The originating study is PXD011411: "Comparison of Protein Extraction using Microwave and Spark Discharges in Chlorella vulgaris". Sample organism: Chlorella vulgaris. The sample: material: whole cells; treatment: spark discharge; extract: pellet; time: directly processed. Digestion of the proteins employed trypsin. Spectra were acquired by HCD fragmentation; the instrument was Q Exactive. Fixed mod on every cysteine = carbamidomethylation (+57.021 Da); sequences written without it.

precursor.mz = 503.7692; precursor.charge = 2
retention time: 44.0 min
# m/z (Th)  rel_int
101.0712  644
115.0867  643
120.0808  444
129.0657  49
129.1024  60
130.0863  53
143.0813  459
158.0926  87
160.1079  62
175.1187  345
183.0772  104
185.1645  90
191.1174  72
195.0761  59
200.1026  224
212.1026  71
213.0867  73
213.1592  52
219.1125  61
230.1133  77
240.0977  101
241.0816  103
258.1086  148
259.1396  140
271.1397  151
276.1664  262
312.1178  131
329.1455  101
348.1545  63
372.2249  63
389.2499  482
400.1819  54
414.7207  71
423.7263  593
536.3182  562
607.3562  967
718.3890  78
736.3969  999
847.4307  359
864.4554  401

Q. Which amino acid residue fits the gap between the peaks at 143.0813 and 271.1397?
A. Taking the difference yields 128.0584, in agreement with glutamine (Q), residue mass 128.0586.

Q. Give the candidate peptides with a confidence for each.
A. AAQEAFLTR (confidence 99%)

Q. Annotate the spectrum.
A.
101.0712 imm Q
115.0867 a2+
120.0808 imm F
143.0813 b2+
158.0926 y1-NH3+
175.1187 y1+
191.1174 AF-CO internal
200.1026 AQ internal
219.1125 AF internal
230.1133 QE-CO internal
240.0977 QE-H2O internal
258.1086 QE internal
259.1396 y2-NH3+
271.1397 b3+
276.1664 y2+
329.1455 AQE internal
348.1545 EAF internal
372.2249 y3-NH3+
389.2499 y3+
400.1819 b4+
423.7263 y7-H2O++
536.3182 y4+
607.3562 y5+
718.3890 y6-H2O+
736.3969 y6+
847.4307 y7-NH3+
864.4554 y7+